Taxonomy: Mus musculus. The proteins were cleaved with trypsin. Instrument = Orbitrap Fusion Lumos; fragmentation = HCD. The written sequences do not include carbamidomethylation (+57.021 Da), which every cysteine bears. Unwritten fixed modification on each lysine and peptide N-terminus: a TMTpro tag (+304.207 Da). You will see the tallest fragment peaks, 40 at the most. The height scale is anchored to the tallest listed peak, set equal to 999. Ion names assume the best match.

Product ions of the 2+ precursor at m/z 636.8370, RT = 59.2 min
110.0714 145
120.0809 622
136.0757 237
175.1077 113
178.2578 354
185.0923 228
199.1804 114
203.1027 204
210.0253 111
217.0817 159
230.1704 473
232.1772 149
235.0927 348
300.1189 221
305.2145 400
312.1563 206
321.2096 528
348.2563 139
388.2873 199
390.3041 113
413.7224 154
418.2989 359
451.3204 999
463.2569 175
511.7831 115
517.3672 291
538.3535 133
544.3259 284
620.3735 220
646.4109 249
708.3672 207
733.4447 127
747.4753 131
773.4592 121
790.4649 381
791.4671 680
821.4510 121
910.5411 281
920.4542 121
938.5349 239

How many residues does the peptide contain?
9 amino acid residues.

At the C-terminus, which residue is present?
Aspartate, written D.

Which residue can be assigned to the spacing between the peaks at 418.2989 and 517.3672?
Observed difference: 99.0683. Matching residue: valine (V). Residue mass: 99.0684.

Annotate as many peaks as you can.
immonium F (120.0809), y(2)-H2O (217.0817), y(2) (235.0927), tag ion (305.2145), a(1) (390.3041), b(1) (418.2989), b(2) (517.3672), b(3) (646.4109), b(4) (733.4447), b(5) (790.4649)

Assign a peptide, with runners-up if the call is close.
LVESGFTTD
Confidence in the match: near certain

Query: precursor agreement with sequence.
Compared with the calculated m/z (636.8358), the error amounts to +1.9 ppm.

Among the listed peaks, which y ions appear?
y2.

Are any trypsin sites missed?
The peptide contains none.